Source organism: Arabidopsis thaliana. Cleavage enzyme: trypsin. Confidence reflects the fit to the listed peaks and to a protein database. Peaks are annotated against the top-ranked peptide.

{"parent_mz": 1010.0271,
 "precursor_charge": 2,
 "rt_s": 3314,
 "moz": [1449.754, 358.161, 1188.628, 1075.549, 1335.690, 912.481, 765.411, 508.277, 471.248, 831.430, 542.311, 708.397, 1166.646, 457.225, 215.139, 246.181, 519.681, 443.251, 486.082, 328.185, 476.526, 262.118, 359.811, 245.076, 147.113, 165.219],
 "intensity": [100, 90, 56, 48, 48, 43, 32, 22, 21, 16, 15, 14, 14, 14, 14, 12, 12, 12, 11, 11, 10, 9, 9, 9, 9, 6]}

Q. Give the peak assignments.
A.
y1: 147.113
y2: 246.181
y4: 508.277
y6: 708.397
y7: 765.411
y8: 912.481
y9: 1075.549
y10: 1188.628
y11: 1335.690
y12: 1449.754
b3: 358.161
b4: 471.248
b7: 831.430
a2: 215.139
a4: 443.251
internal-ED: 245.076
internal-NF: 262.118
internal-DLV: 328.185

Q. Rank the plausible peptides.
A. LEDLVNFLYFGSLFDVK
Match confidence: very strong
Not ruled out: none

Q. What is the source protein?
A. (thale cress) hypothetical protein (At1g27090, A0A178W3A8), residues 119 to 135; the same sequence is also encoded elsewhere (other genes: 1).

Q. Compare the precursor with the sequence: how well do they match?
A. The calculated m/z equals 1010.0273; accordingly, the error equals -0.2 ppm.

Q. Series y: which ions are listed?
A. y1, y2, y4, y6, y7, y8, y9, y10, y11 and y12.

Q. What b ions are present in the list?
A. b3, b4 and b7.